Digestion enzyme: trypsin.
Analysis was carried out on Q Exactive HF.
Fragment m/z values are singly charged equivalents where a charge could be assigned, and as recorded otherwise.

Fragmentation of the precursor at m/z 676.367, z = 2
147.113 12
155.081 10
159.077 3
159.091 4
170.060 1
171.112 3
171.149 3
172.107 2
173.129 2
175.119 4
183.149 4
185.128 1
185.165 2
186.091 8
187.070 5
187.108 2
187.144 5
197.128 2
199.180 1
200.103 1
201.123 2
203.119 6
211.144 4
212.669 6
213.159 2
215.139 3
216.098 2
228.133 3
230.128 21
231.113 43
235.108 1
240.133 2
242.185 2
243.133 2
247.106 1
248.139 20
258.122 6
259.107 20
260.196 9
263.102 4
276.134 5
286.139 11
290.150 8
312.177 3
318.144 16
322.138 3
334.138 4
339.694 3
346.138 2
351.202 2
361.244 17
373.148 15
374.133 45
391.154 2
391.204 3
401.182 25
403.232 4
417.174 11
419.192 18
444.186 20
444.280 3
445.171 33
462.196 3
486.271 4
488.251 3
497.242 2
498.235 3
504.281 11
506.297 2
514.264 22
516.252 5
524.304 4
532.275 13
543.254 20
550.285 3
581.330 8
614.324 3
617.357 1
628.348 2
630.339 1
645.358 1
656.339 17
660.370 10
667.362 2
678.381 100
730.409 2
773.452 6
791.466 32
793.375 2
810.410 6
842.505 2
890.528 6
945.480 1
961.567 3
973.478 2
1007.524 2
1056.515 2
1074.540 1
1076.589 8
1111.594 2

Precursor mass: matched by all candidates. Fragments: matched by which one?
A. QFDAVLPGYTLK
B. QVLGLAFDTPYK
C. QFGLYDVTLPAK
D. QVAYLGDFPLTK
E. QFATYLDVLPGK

The answer is A, QFDAVLPGYTLK.

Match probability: 99%
Identified fragments:
y1	147.113
y2	260.196
y3	361.244
y4	524.304
y5	581.330
y6	678.381
y6^2	339.694
y7	791.466
y8	890.528
y9	961.567
y10	1076.589
b2	276.134
b3	391.154
b4	462.196
y2-H2O	242.185
y4-H2O	506.297
y6-H2O	660.370
y7-H2O	773.452
b2-H2O	258.122
b2-NH3	259.107
b3-H2O	373.148
b3-NH3	374.133
b4-H2O	444.186
b4-NH3	445.171
b5-H2O	543.254
b6-H2O	656.339
b8-H2O	810.410
b9-H2O	973.478
a2	248.139
precursor-H2O^2	667.362
int. PG	155.081
int. DA-CO	159.077
int. AV	171.112
int. LP-CO	183.149
int. VL-CO	185.165
int. DA	187.070
int. TL-CO	187.144
int. TL-H2O	197.128
int. LP	211.144
int. VL	213.159
int. TL	215.139
int. FD-CO	235.108
int. FD	263.102
int. DAV	286.139
int. PGY	318.144
int. GYT	322.138
int. FDA	334.138
int. PGYT	419.192
int. PGYTL	532.275